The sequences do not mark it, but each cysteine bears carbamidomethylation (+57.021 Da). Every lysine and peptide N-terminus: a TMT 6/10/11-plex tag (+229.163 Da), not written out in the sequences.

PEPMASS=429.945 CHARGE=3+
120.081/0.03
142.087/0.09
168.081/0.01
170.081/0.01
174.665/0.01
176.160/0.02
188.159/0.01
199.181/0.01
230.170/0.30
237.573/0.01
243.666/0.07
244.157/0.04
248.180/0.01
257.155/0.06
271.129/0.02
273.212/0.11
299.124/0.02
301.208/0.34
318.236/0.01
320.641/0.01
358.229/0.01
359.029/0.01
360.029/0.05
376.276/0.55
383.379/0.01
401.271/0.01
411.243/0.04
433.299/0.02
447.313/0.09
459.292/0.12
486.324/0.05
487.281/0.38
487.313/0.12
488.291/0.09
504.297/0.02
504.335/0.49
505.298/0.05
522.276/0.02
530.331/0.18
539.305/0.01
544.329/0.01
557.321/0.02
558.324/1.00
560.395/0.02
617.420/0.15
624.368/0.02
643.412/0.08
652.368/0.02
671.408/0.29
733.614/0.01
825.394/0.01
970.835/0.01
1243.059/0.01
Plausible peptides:
1. AWALLQK	99%
PTMs: only the fixed ones
Formula: C56[13C]8H104N12[15N]2O13
Calculated monoisotopic mass: 1286.8116 Da
Backbone bonds with an ion: 6 of 6
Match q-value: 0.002
Taxon: Homo sapiens
Measured neutral mass: 1286.813 Da
Stretches of unproven order: none
Identified fragments: 376.276 -> y1+; 504.335 -> y2+; 617.420 -> y3+; 401.271 -> y5++; 301.208 -> b1+; 558.324 -> b3+; 671.408 -> b4+; 486.324 -> y2-H2O+; 487.313 -> y2-NH3+; 244.157 -> y2-NH3++; 273.212 -> a1+; 459.292 -> a2+; 530.331 -> a3+; 643.412 -> a4+; 230.170 -> intact tag

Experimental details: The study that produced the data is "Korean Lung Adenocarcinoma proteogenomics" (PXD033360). This sample is of Homo sapiens origin. Conditions of this sample: material: lung tissue; clinical group: never-smoker lung adenocarcinoma without EGFR or ALK alteration; extract: tryptic peptides, high-pH reversed-phase fraction, global proteome; fraction: 8. Protease: trypsin. Instrument used: Q Exactive. Fragmentation used: HCD.